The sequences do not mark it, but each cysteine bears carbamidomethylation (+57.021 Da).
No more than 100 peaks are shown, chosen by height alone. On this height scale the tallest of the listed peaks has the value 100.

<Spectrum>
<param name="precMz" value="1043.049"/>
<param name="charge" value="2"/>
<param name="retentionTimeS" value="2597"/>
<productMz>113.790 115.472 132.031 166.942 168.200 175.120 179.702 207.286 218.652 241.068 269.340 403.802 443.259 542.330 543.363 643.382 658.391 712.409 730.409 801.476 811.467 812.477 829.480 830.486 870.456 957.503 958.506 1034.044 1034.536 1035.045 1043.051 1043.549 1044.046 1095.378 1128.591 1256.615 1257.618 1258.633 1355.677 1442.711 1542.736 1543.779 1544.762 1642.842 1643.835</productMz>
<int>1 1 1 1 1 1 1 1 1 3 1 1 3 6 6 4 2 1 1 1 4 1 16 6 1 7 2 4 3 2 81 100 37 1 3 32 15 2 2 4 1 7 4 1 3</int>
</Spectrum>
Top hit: KGTGVVTSVPSDSPDDIAALR (prob. 99%)
Modifications: none
Matched intensity: 93%
Backbone bonds with an ion: 10 of 20
Protein: Leucine--tRNA ligase, cytoplasmic (LARS1, Q9P2J5)
Observed mass: 2084.083 Da
Fragment assignments: y1 = 175.120; b5 = 443.259; b6 = 542.330; y5 = 543.363; b7 = 643.382; y6 = 658.391; b8-H2O = 712.409; b8 = 730.409; b9-H2O = 811.467; b9-H2O isotope = 812.477; b9 = 829.480; b9 isotope = 830.486; y8 = 870.456; y9 = 957.503; y9 isotope = 958.506; p-H2O++ = 1034.044; p++ = 1043.051; p++ isotope = 1043.549; p++ 2nd isotope = 1044.046; b12 = 1128.591; y12 = 1256.615; y12 isotope = 1257.618; y13 = 1355.677; y14 = 1442.711; b16 = 1542.736; y15 = 1543.779; y16 = 1642.842

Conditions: The sample was prepared from Homo sapiens. Fragmentation by HCD.